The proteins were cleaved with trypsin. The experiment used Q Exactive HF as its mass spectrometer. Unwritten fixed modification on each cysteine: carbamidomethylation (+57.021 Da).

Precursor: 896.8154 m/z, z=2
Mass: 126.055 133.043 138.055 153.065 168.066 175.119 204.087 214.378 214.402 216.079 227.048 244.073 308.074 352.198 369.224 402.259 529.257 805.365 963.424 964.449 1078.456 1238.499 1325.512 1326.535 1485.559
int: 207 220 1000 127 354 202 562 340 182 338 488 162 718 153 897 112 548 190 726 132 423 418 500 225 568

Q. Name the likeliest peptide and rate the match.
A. CM[Oxidation]CSCDGTFECPPR
Chance of being right: 99%
Also possible: none close

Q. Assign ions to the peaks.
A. 133.043 a(1), 175.119 y(1), 244.073 b(2)-CH4SO, 308.074 b(2), 352.198 y(3)-NH3, 369.224 y(3), 529.257 y(4), 805.365 y(6), 963.424 y(8), 1078.456 y(9), 1238.499 y(10), 1325.512 y(11), 1485.559 y(12)

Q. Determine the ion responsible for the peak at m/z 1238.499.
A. m/z 1238.499 is assigned as y(10), that is, the last 10 residues (CDGTFECPPR), charge 1+.

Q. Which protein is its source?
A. Uncharacterized protein (DPMN_031324, A0A9D4RH80), residues 2744 to 2757.